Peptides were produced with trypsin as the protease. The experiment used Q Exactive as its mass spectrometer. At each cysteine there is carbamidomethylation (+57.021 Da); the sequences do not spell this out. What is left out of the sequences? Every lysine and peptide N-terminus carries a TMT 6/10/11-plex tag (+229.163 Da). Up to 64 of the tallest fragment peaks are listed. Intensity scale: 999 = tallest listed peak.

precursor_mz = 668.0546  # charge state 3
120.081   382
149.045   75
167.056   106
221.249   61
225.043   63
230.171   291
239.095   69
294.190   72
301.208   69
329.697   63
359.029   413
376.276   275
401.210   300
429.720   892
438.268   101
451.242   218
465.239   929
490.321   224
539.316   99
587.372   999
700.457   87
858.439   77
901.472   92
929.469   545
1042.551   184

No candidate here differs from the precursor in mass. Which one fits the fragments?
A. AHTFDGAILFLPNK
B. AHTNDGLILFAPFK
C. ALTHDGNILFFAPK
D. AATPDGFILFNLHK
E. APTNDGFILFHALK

A; AHTFDGAILFLPNK. How many b and y ions match? 14 for A, 4 for B, 2 for C, 2 for D and 2 for E.

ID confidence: very high
Matched peaks: [(376.276, "y1"), (490.321, "y2"), (587.372, "y3"), (294.190, "y3++"), (700.457, "y4"), (301.208, "b1"), (438.268, "b2"), (539.316, "b3"), (401.210, "b5++"), (858.439, "b6"), (429.720, "b6++"), (929.469, "b7"), (465.239, "b7++"), (1042.551, "b8"), (901.472, "a7"), (120.081, "immonium F"), (230.171, "tag ion")]